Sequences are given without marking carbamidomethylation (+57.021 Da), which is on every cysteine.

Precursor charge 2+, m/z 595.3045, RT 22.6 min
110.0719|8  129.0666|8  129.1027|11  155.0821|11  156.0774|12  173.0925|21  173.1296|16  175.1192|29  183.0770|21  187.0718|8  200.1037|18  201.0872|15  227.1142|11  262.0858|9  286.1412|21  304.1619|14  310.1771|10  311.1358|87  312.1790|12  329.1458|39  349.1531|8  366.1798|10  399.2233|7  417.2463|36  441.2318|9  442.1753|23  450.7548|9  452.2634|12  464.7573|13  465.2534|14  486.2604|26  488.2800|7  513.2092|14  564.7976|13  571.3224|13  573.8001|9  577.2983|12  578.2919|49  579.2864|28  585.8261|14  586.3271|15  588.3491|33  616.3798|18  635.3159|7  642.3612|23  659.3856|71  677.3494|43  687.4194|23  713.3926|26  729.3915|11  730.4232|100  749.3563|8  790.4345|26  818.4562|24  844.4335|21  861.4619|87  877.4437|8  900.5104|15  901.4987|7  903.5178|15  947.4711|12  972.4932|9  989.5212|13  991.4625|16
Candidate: EAQMAAK(carb)LER
Est. probability: 0.90
Also possible: none close
PTMs: carbamylation on K7; Formula: C48H84N16O17S; Error: +2.0 ppm; Organism: Homo sapiens; Measured neutral mass: 1188.594 Da
Ion assignments:
| m/z | ion |
|---|---|
| 175.1192 | y1 |
| 304.1619 | y2 |
| 417.2463 | y3 |
| 588.3491 | y4 |
| 659.3856 | y5 |
| 730.4232 | y6 |
| 861.4619 | y7 |
| 989.5212 | y8 |
| 201.0872 | b2 |
| 329.1458 | b3 |
| 571.3224 | y4-NH3 |
| 642.3612 | y5-NH3 |
| 713.3926 | y6-NH3 |
| 844.4335 | y7-NH3 |
| 972.4932 | y8-NH3 |
| 486.2604 | y8-H2O(2+) |
| 183.0770 | b2-H2O |
| 311.1358 | b3-H2O |
| 442.1753 | b4-H2O |
| 513.2092 | b5-H2O |
| 173.0925 | a2 |
| 200.1037 | int. AQ |

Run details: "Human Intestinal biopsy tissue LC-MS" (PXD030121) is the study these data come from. Organism of origin: Homo sapiens. Sample details: material: colon biopsy tissue; clinical group: severe ulcerative colitis; treatment: none (no infliximab history). Cleavage enzyme: trypsin. The mass spectrometer used was Orbitrap Exploris 480, with HCD as the fragmentation method.